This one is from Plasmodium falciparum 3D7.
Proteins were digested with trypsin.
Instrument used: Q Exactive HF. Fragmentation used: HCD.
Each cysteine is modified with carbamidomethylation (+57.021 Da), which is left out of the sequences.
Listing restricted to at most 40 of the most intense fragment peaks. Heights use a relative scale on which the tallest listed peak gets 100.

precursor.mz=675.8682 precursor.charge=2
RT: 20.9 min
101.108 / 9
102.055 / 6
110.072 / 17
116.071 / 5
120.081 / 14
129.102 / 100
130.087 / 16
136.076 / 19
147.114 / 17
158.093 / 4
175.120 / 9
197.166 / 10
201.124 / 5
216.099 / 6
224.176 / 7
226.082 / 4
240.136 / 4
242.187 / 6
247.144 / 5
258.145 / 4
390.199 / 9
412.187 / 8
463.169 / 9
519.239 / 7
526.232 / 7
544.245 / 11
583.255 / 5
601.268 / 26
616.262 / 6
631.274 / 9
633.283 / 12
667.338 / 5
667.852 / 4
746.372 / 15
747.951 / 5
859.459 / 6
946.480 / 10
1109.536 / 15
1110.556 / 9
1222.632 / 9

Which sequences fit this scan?
KLYSLINENEK, 99%

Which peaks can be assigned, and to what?
101.11 = a(1); 102.06 = E immonium; 129.10 = y(1)-H2O; 130.09 = y(1)-NH3; 136.08 = Y immonium; 147.11 = y(1); 224.18 = b(2)-H2O; 242.19 = b(2); 258.15 = y(2)-H2O; 390.20 = y(3); 519.24 = y(4); 616.26 = y(5)-NH3; 633.28 = y(5); 746.37 = y(6); 859.46 = y(7); 946.48 = y(8); 1109.54 = y(9); 1222.63 = y(10)

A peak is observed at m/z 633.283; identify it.
m/z: 633.283 | Ion: y(5) | Description: the last 5 residues (NENEK), charge 1+